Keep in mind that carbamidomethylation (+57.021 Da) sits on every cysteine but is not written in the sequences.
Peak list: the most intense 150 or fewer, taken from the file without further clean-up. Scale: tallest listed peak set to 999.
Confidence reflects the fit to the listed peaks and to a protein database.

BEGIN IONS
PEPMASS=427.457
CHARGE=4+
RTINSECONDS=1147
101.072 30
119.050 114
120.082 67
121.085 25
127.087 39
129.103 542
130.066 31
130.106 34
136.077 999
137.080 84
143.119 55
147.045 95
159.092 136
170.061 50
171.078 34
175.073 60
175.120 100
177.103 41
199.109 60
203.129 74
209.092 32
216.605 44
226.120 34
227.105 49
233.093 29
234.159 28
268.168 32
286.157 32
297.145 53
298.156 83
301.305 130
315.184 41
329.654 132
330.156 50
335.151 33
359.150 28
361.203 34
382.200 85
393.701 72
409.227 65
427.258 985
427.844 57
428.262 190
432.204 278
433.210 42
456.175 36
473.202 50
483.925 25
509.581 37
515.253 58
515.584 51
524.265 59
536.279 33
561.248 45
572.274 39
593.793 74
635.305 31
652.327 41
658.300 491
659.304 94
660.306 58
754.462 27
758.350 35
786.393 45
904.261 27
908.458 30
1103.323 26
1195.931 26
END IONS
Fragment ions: 175.120 y1+ +R, 335.151 y2+ +C, 432.204 y3+ +P, 216.605 y3++, 561.248 y4+ +E, 658.300 y5+ +P, 329.654 y5++, 786.393 y6+ +K, 393.701 y6++, 536.279 y8++ +VW, 593.793 y9++ +D, 515.253 y12+++ +NDK, 199.109 internal PE-CO, 209.092 internal PE-H2O, 227.105 internal PE, 286.157 internal VW, 315.184 internal WK, 473.202 internal NDKD, 136.077 Y immonium, 159.092 W immonium, 137.080 Y immonium 13C, 330.156 y5++ 13C, 433.210 y3+ 13C, 515.584 y12+++ 13C, 659.304 y5+ 13C, 660.306 y5+ 13C2
Best match: YNDKDVWKPEPCR
Chance of being right: 99%
Next best: none
Modifications: only the fixed ones
Molecular formula: C75H111N21O23S
Protein match: Collagen alpha-1(II) chain (COL2A1, P02458)
Order taken from the database: N2-K4, V6-W7

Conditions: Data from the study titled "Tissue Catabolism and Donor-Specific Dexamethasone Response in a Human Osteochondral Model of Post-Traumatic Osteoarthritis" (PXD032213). The analysed material came from Homo sapiens. Conditions of this sample: material: explant culture medium; clinical group: normal (Collins grade 0-1); treatment: no treatment; time: pooled medium days 3-21; medium: low-glucose phenol red-free DMEM. The protein sample was treated with trypsin for digestion. MS instrument: Q Exactive HF-X | fragmentation: HCD.